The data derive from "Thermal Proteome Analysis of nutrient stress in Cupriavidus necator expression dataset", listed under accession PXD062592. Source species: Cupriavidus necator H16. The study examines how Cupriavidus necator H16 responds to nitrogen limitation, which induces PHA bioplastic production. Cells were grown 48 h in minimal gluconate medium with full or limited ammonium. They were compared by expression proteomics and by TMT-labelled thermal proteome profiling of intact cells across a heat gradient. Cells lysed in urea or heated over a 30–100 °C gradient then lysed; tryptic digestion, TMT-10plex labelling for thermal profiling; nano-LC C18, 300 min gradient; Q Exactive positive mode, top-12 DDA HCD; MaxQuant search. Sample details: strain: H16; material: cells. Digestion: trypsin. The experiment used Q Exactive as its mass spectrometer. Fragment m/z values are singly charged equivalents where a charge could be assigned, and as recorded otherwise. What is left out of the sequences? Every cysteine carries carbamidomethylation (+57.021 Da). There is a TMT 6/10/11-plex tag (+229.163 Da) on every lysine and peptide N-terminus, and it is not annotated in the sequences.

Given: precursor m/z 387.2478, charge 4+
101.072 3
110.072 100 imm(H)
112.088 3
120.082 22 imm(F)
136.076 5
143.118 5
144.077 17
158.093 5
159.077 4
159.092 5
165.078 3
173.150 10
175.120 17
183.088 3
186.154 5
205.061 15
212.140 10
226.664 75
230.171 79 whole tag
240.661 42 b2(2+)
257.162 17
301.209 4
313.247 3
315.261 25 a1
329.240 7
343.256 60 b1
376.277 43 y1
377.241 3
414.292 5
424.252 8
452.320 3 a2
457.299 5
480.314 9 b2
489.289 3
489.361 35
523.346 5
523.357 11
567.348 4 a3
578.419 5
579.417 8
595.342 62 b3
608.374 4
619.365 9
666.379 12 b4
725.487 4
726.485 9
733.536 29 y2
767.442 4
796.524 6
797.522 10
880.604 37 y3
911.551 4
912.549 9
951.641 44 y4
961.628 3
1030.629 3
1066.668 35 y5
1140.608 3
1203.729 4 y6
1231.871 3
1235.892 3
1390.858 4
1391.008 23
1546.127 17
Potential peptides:
#1 LHDAFKK	0.99
Formula: C64[13C]12H123N14[15N]3O16
Theoretical neutral mass: 1544.9647 Da
Precursor error: -1.7 ppm
Share of listed intensity explained: 59%
Cleavages seen: 6 of 6
Order not fixed by the main ion series: none